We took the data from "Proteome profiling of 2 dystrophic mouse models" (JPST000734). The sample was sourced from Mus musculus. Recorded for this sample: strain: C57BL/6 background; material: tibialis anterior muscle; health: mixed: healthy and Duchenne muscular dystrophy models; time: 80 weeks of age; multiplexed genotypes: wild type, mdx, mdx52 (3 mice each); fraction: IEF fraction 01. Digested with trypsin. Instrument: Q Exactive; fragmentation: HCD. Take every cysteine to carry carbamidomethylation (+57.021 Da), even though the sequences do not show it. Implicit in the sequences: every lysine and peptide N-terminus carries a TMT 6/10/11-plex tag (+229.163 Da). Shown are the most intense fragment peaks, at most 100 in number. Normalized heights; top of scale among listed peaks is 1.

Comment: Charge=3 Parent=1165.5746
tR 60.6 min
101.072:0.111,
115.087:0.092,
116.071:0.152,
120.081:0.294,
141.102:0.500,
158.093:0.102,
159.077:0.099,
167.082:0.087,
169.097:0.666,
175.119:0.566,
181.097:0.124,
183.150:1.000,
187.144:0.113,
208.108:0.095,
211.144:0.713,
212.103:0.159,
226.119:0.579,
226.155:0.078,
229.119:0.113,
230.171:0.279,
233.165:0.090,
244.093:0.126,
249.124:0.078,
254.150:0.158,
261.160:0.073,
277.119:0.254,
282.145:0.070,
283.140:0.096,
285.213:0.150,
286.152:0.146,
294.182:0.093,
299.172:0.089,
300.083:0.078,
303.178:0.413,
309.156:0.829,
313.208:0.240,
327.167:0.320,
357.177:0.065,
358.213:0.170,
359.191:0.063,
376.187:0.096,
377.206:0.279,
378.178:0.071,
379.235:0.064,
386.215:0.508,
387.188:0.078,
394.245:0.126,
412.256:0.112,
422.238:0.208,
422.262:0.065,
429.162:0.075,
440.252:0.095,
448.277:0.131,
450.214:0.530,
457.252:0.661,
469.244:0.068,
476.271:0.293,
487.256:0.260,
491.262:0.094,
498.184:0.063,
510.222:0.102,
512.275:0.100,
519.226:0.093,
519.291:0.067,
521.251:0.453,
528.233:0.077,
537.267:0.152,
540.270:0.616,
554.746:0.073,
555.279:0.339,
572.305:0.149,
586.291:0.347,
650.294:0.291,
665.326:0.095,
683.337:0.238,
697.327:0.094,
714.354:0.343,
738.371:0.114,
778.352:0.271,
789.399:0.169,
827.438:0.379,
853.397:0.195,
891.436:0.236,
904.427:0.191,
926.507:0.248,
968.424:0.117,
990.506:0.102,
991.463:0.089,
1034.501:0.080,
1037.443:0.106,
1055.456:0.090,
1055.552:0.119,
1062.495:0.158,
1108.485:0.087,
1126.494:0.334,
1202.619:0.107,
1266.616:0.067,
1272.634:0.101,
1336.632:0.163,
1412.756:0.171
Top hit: M[Oxidation]YPTDDSAPLPAGTLDQPLFEVIQEAM[Oxidation]QR
Confidence: confident, 99%
Modified residues: oxidation on M1 and oxidation on M27 | Calculated monoisotopic mass: 3493.6948 Da | Matched intensity: 58% | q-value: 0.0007 | Source protein: Glycogen debranching enzyme (Agl, F8VPN4) | Order not fixed by the main ion series: P3-T4, P9-L10, P11-L19, F20-E21
Peak labels: y4-64 (457.25), b2 (540.27), internal-PAG (226.12), y1 (175.12), y3 (450.21), y3-64 (386.22), y4 (521.25), y2 (303.18), y7-64 (827.44), y5-64 (586.29), y6-64 (714.35), internal-PAGTLD (555.28), b8 (1126.49), internal-PAGT (327.17), imm F (120.08), b2-64 (476.27), y5 (650.29), cleaved tag (230.17), b1 (377.21), y6 (778.35), internal-PLFE (487.26), y8-64 (926.51), y7 (891.44), b5 (853.40), b6-64 (904.43), y12-64 (1412.76), internal-PLF (358.21), b5-64 (789.40), b10 (1336.63), b8-64 (1062.50), y2-17 (286.15), y9-64 (1055.55), b6 (968.42), b4 (738.37), imm Q (101.07), y10-64 (1202.62), b7-18 (1037.44), y8 (990.51), y1-17 (158.09), b10-64 (1272.63), a2 (512.28), internal-FEV (376.19), internal-PAGTL (440.25), b7 (1055.46), b7-64 (991.46), b8-18 (1108.49), internal-GTLD (387.19), internal-PTDD (429.16), y10 (1266.62), internal-LDQ (357.18), internal-APLP (379.24)